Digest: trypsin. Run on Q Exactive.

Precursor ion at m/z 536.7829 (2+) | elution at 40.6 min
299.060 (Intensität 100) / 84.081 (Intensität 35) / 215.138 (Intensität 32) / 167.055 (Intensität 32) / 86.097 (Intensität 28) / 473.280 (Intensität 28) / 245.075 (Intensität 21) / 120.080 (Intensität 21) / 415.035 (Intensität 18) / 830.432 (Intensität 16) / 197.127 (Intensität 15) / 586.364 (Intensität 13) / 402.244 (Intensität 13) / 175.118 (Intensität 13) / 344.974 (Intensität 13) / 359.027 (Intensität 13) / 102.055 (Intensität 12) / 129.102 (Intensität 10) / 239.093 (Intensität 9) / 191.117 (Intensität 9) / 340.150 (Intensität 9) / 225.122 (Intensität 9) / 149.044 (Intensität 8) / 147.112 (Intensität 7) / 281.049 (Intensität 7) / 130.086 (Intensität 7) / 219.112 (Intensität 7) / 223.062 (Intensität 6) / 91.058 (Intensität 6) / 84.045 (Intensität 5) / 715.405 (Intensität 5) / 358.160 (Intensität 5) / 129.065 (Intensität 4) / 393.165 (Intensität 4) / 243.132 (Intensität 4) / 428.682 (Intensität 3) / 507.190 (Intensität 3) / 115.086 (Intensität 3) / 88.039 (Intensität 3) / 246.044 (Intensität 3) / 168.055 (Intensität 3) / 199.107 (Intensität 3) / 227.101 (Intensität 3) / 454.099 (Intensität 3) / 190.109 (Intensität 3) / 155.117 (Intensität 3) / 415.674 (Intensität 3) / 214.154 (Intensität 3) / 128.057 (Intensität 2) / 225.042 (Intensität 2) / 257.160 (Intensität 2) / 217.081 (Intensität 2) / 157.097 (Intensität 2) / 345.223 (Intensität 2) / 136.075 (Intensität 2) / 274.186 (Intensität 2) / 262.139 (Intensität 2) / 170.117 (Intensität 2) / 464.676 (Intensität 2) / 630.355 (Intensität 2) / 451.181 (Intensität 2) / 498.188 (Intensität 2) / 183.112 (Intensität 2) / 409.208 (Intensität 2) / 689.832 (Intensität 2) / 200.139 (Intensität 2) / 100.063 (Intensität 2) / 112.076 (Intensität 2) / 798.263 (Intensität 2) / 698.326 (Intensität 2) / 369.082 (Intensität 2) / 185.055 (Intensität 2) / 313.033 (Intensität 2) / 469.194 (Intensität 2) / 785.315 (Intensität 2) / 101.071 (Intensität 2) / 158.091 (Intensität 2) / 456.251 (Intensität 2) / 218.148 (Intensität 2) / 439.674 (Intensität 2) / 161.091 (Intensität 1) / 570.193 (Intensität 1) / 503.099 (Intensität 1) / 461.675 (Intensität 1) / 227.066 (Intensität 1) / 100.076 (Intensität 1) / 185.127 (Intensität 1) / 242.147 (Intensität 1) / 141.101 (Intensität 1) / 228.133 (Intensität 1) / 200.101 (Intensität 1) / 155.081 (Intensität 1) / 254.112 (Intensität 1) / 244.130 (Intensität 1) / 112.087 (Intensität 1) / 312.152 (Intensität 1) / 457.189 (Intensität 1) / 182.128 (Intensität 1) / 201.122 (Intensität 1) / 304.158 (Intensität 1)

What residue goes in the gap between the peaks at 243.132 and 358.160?
Delta = 115.028; match: aspartate (D) (residue mass 115.027).

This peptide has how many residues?
It contains 10 residues.

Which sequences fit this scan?
EIDEIAGAVR - 99%

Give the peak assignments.
84.05 is immonium E-18 | 86.10 is immonium L/I | 88.04 is immonium D | 102.06 is a1 | 112.09 is immonium R-17 | 158.09 is y1-17 | 175.12 is y1 | 200.10 is int AGA | 215.14 is a2 | 225.12 is b2-18 | 228.13 is int GAV | 242.15 is int IAG | 243.13 is b2 | 257.16 is y2-17 | 274.19 is y2 | 340.15 is b3-18 | 345.22 is y3 | 358.16 is b3 | 402.24 is y4 | 456.25 is y5-17 | 469.19 is b4-18 | 473.28 is y5 | 586.36 is y6 | 715.41 is y7 | 830.43 is y8

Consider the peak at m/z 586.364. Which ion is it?
Ion y6 is the peak at m/z 586.364: the last 6 residues (IAGAVR), charge 1+.

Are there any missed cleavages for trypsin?
Count: 0.